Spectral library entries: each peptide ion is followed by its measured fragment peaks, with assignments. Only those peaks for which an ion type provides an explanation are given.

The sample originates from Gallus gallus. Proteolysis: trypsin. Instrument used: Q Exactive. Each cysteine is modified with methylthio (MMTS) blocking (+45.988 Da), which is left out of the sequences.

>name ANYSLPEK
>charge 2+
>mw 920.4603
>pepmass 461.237
Product m/z | Abund | Ion
136.076 | 371 | imm(Y)
147.113 | 369 | y1
158.090 | 115 | a2
186.091 | 353 | b2
276.157 | 154 | y2
349.150 | 21 | b3
355.197 | 65 | y3-18
373.208 | 999 | y3
419.155 | 40 | b4-17
486.294 | 188 | y4
573.325 | 172 | y5
736.387 | 194 | y6
833.405 | 60 | y7-17
850.431 | 27 | y7
Confidence: 99%